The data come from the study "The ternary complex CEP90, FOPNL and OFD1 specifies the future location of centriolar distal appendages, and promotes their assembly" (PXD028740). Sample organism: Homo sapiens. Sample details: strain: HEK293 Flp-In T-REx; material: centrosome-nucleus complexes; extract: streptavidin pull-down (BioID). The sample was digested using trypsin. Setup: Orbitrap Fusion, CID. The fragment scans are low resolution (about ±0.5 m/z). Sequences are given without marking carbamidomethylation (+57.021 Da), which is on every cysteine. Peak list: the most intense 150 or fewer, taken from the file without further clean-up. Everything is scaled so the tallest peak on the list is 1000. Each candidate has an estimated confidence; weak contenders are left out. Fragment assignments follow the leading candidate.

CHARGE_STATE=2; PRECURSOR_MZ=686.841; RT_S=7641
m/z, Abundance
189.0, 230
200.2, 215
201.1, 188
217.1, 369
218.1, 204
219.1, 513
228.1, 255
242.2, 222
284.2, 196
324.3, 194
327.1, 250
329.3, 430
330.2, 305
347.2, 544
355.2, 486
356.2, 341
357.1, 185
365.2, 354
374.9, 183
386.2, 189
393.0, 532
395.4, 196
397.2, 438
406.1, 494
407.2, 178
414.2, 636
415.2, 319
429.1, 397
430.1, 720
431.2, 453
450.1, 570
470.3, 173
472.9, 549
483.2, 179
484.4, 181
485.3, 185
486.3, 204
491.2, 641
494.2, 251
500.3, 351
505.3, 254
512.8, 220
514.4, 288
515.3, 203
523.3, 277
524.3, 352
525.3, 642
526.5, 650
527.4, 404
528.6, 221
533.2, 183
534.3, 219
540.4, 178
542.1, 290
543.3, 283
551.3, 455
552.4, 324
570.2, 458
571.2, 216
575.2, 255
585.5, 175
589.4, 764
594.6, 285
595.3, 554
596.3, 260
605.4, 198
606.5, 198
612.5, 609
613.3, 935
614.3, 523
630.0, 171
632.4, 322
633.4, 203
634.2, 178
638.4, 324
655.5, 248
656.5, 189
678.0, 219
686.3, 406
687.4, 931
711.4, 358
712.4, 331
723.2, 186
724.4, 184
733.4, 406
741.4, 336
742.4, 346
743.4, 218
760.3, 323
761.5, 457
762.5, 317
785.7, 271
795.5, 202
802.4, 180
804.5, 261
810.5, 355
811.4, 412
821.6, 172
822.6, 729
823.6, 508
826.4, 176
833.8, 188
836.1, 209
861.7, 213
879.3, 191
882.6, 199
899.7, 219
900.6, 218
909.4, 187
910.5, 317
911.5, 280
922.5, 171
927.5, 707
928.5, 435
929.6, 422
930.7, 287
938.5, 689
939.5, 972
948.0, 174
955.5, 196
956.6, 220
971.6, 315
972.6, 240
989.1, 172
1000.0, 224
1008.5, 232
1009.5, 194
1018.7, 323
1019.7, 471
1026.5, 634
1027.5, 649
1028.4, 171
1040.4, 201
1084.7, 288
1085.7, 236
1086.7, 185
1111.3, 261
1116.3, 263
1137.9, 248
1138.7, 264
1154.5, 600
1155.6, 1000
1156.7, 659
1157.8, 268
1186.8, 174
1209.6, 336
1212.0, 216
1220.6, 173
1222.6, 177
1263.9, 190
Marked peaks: 613.3 b6 | 927.5 b8 | 1026.5 b9 | 347.2 y3 | 219.1 y2 | 928.5 b8 iso1 | 217.1 b2 | 500.3 b5 | 741.4 b7 | 760.3 y6 | 632.4 y5 | 1138.7 y10-H2O | 678.0 parent-H2O^2 | 909.4 b8-H2O
Sequence: DTPEGLQWVQLS (99%)
Mods: none
Source protein: Bromodomain adjacent to zinc finger domain protein 2A (BAZ2A, Q9UIF9)
Location: 626-637
Observed mass: 1371.667 Da
Peptide ends: one end was not made by the enzyme
Order taken from the database: D1-T2, P3-G5, L11-S12